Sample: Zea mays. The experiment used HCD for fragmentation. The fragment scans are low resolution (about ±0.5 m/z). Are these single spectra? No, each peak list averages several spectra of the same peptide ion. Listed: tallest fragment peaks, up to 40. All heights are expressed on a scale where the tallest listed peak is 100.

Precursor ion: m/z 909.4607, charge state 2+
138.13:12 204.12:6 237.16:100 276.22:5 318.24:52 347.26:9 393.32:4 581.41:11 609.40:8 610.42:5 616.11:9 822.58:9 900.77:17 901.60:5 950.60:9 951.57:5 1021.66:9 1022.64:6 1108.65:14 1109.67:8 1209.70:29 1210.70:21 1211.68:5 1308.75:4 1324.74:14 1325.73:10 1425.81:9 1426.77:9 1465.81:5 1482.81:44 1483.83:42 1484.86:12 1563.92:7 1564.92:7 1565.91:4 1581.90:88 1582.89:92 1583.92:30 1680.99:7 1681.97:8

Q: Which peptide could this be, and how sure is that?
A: HVVGTDTSAQQLAYATR
Confidence in the match: very high, 99%

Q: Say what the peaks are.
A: 276.22 y(2); 347.26 y(3); 581.41 y(5); 822.58 y(7); 950.60 y(8); 1021.66 y(9); 1108.65 y(10); 1209.70 y(11); 1324.74 y(12); 1425.81 y(13); 1482.81 y(14); 1581.90 y(15); 1680.99 y(16); 237.16 b(2); 393.32 b(4); 609.40 b(6); 1308.75 b(13); 1465.81 y(14)-NH3; 1563.92 y(15)-H2O; 318.24 b(3)-H2O; 900.77 precursor-H2O^2; 951.57 y(8) iso1; 1022.64 y(9) iso1; 1109.67 y(10) iso1; 1210.70 y(11) iso1; 1325.73 y(12) iso1; 1426.77 y(13) iso1; 1483.83 y(14) iso1; 1582.89 y(15) iso1; 1681.97 y(16) iso1

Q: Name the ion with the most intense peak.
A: The ion b(2) gives the peak at m/z 237.16; it corresponds to the first 2 residues (HV), charge 1+.

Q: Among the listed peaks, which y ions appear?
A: y2, y3, y5, y7, y8, y9, y10, y11, y12, y13, y14, y15 and y16.

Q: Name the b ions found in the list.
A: b2, b4, b6 and b13.